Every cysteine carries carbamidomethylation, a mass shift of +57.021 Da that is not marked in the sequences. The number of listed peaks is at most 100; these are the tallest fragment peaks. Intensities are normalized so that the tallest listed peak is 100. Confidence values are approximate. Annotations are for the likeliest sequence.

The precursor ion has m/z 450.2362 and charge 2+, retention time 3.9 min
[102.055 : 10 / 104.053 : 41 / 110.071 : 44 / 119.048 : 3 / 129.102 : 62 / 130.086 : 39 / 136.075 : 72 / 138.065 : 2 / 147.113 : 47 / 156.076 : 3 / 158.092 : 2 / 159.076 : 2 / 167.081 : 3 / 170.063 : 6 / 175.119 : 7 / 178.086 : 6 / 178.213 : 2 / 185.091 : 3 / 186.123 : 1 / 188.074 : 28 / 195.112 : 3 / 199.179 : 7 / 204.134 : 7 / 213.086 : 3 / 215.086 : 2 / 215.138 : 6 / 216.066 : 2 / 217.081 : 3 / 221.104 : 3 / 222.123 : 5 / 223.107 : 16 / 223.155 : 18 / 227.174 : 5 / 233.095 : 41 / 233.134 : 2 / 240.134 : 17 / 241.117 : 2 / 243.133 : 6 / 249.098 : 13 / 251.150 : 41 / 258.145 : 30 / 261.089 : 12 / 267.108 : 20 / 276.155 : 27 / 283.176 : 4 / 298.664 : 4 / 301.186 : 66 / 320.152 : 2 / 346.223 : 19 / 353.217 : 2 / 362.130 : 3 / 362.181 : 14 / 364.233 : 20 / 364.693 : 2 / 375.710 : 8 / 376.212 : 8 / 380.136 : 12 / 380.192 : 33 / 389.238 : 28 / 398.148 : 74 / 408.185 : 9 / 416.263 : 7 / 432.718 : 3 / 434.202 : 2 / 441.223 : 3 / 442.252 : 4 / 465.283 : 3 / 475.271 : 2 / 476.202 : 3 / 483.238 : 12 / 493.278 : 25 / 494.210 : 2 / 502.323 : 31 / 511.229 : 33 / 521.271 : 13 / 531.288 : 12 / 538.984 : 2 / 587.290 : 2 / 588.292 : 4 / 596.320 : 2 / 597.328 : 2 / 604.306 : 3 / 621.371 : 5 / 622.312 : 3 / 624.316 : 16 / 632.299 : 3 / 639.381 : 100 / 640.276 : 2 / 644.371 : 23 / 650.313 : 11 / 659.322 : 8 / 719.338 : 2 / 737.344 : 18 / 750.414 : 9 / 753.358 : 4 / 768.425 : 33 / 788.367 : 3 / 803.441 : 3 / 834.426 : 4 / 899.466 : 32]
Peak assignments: y1 147.113, y2 276.155, y3 389.238, y4 502.323, y5 639.381, y6 768.425, b2 261.089, b3 398.148, b4 511.229, b5 624.316, b6 753.358, y1-H2O 129.102, y1-NH3 130.086, y2-H2O 258.145, y5-H2O 621.371, y6-H2O 750.414, y6-H2O(2+) 375.710, b3-H2O 380.136, a2 233.095, a4 483.238, a5 596.320, prec 899.466, int. LI-CO 199.179, int. IE-CO 215.138, int. HL-CO 223.155, int. LI 227.174, int. IE 243.133, int. EH-H2O 249.098, int. HL 251.150, int. EH 267.108, int. EHL-H2O 362.181, int. HLI 364.233, int. EHL 380.192, int. EHLI 493.278, imm(E) 102.055, imm(M) 104.053, imm(H) 110.071
Leading candidate: MEHLIEK
Probability: 0.99
Competing matches: none found
Formula: C39H66N10O12S | Mass error: -0.4 ppm | Backbone bonds with an ion: 6 of 6 | Neutral mass: 898.458 Da | Residues whose order the peaks leave open: none

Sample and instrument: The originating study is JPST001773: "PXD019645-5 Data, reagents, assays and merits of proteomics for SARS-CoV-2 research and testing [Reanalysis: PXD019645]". Digestion was done with trypsin. The instrument used was Orbitrap Fusion Lumos.